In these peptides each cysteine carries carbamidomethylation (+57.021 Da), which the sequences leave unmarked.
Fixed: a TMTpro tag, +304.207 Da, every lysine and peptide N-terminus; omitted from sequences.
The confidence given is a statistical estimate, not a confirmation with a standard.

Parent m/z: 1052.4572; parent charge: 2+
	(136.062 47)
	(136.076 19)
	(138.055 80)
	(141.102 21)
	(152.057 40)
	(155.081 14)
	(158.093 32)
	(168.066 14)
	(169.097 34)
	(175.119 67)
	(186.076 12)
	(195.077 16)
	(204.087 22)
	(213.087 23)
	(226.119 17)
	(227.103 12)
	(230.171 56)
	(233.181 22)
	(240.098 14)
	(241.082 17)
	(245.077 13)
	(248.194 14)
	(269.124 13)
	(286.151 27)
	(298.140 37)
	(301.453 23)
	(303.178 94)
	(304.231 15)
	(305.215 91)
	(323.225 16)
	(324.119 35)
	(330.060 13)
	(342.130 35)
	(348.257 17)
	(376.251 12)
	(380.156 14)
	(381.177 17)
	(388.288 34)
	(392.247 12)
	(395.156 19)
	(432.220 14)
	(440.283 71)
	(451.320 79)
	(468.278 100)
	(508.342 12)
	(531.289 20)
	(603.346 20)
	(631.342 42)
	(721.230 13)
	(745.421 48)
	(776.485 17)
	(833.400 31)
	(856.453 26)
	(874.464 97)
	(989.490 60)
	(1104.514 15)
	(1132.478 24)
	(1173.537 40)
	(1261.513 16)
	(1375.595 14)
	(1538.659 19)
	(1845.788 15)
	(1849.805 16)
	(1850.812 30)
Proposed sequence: YYSDS[+79.9663]DDELTVEQR (99%)
Mods: phosphorylation on S5
Calculated monoisotopic mass: 2102.9006 Da
Error: -0.4 ppm
Backbone bonds with an ion: 11 of 13
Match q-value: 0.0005
Protein's organism: Mus musculus
Order taken from the database: S3-D4, L9-T10
Fragment annotation: 468.278: b(1), 874.464: y(7), 303.178: y(2), 305.215: cleaved tag, 440.283: a(1), 175.119: y(1), 989.490: y(8), 745.421: y(6), 631.342: b(2), 1173.537: y(10)-H3PO4, 158.093: y(1)-NH3, 833.400: b(4), 286.151: y(2)-NH3, 856.453: y(7)-H2O, 1132.478: b(7)-H3PO4, 603.346: a(2), 531.289: y(4), 136.076: imm. Y, 1538.659: y(13)-H3PO4, 1261.513: b(8)-H3PO4, 1104.514: y(9), 432.220: y(3), 1375.595: y(12)-H3PO4, 245.077: int. DE

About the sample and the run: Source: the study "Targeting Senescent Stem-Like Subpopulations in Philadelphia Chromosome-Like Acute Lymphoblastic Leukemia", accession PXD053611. The specimen is from Mus musculus. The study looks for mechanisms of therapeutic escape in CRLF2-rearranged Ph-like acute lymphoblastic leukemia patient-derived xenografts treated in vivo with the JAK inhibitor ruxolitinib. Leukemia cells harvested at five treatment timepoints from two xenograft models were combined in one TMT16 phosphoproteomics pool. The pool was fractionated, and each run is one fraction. The sample: run type: fraction series; material: leukemia cells from xenograft; health: CRLF2-rearranged Ph-like B-cell acute lymphoblastic leukemia; treatment: ruxolitinib in vivo; extract: TiO2 phosphopeptide enrichment; mixed channels: ruxolitinib 0, 3, 7, 28, 56 days in two xenograft models; fraction: 8. The peptides result from digestion with trypsin. The instrument in this experiment was Q Exactive HF; ions were fragmented by HCD.